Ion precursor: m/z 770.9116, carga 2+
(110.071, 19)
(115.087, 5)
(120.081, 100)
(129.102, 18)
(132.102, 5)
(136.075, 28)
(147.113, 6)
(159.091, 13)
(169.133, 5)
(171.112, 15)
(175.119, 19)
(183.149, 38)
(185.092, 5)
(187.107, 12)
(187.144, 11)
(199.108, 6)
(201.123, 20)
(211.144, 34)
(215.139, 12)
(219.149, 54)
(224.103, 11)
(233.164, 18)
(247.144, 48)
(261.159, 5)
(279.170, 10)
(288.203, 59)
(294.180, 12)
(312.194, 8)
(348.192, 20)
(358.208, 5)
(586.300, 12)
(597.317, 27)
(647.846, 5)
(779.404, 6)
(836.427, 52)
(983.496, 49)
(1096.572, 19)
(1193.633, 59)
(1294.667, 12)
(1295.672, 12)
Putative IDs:
1. FVTPLFGTFQDIR - 99%
Modified residues: none; Molecular formula: C74H109N17O19; Precursor mass error: +0.1 ppm; Intensity explained: 80%; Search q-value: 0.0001; Protein: Peptidase M60 domain-containing protein (GL50803_0060647, A0A644F5H6); Species: Giardia intestinalis
Assigned peaks:
  175.119 y1
  288.203 y2
  779.404 y6
  836.427 y7
  983.496 y8
  1096.572 y9
  1193.633 y10
  597.317 y10++
  1294.667 y11
  647.846 y11++
  247.144 b2
  348.192 b3
  219.149 a2
  171.112 internal TP-CO
  183.149 internal PL-CO
  199.108 internal TP
  201.123 internal VT
  211.144 internal PL
  233.164 internal LF-CO
  261.159 internal LF
  294.180 internal TPL-H2O
  312.194 internal TPL
  120.081 F immonium
  1295.672 y11 M+1

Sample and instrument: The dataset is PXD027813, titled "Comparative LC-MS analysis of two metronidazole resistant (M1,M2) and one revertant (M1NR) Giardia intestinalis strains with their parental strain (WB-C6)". Sample origin: Giardia lamblia ATCC 50803. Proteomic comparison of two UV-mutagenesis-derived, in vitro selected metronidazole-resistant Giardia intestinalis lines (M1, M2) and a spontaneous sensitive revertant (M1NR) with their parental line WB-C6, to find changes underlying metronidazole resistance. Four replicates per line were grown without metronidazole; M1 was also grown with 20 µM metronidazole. Conditions of this sample: material: trophozoite cells; medium: TYI-S-33; strain: WB-C6; genotype: parental, metronidazole sensitive. Proteins were subjected to digestion with trypsin. The peptide ions were fragmented by HCD; the mass spectrometer was Q Exactive Plus.